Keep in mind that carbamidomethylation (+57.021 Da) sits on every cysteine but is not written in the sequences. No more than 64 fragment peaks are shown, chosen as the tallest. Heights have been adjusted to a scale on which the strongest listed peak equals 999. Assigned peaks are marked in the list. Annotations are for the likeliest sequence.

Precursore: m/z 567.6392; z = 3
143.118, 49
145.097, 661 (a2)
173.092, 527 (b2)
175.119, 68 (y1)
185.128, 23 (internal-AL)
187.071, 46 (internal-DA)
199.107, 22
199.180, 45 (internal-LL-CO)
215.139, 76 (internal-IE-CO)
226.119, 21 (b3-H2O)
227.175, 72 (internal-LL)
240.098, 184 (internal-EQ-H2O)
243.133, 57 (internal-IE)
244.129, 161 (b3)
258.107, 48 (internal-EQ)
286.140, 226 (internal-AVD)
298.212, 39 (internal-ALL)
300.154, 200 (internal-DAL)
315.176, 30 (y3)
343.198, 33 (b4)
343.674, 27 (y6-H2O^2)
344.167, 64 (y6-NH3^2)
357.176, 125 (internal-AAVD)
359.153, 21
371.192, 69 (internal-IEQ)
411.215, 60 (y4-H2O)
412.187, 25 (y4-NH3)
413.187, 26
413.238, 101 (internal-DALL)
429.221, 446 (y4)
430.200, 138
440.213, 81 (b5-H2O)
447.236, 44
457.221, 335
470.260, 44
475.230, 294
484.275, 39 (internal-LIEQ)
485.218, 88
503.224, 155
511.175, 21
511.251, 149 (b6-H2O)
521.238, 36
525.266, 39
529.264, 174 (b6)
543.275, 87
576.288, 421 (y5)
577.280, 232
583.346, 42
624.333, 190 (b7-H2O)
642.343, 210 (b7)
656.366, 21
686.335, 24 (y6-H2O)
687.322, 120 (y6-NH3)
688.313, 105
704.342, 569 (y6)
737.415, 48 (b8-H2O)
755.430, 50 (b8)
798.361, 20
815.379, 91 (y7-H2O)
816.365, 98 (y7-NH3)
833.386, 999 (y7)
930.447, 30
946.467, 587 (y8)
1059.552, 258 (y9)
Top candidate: TAAVDALLIEQFNT[-18.0106]GR
Confidence in the match: high, 85%
Other candidates: none found
Modifications: dehydration on T14
Intensity explained: 80%
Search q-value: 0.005
Observed mass: 1699.896 Da
Order not shown by the fragments: T1-A2, D5-A6, T14-G15

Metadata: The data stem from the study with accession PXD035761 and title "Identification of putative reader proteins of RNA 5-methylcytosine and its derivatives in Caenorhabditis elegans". The sample was prepared from Caenorhabditis elegans. Recorded for this sample: material: whole worm lysate, RNA bait pulldown; time: gravid adult; medium: NGM plates with E. coli HB101. Proteolysis was carried out with trypsin. Analysis was carried out on Q Exactive. Peaks come from MaxQuant's processed lists, in which most multiply charged fragments are given as 1+.